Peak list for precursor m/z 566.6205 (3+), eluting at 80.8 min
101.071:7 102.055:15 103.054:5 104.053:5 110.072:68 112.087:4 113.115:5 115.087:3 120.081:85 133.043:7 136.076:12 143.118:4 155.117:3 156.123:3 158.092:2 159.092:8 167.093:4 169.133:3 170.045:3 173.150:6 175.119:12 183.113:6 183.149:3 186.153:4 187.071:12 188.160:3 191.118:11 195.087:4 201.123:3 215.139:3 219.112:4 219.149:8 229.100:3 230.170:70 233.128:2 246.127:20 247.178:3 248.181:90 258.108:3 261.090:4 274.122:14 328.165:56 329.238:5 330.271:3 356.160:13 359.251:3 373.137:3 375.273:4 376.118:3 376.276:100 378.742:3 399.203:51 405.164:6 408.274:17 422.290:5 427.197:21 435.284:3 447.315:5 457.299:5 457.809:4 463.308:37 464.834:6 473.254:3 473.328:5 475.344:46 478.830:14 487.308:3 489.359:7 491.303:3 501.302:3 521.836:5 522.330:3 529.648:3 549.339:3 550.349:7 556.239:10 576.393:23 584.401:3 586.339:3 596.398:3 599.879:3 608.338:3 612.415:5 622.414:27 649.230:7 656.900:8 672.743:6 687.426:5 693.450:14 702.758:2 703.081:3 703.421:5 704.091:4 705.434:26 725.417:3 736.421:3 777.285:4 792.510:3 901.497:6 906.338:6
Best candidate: C(cam)LMEDAGEVAFVK(tmt)
Match confidence: near certain
Modifications: carbamidomethylation on C1 and a TMT 6/10/11-plex tag on K13 | Chemical formula: C71[13C]4H121N16[15N]O23S2 | Theoretical neutral mass: 1696.8367 Da | Precursor error: +1.7 ppm | Share of listed intensity explained: 37% | Cleavages seen: 9 of 12 | Precursor neutral mass: 1696.840 Da | Residues the ladder does not order: C1-L2, E4-D5, A6-G7
Labelled peaks: 376.276 y1+, 475.344 y2+, 622.414 y3+, 693.450 y4+, 792.510 y5+, 274.122 b2+, 405.164 b3+, 649.230 b5+, 777.285 b7+, 906.338 b8+, 359.251 y1-NH3+, 133.043 a1+, 246.127 a2+, 258.108 internal AGE, 373.137 internal EDAG, 376.118 internal MED, 102.055 imm E, 104.053 imm M, 120.081 imm F, 230.170 tag ion

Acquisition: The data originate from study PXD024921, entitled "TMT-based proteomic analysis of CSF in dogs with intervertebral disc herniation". The sample comes from Canis lupus familiaris. The study profiles cerebrospinal fluid proteins in dogs with intervertebral disc herniation and in healthy control dogs, to find disease-related proteins and pathways. Nine affected and six healthy dogs were labelled with TMT 10-plex across two multiplexed experiments, each including a pooled internal standard. Metabolomics was done separately. Recorded for this sample: material: cerebrospinal fluid; multiplexed groups: intervertebral disc herniation and healthy control, with pooled internal standard. The sample was digested using trypsin. The data come from Q Exactive Plus.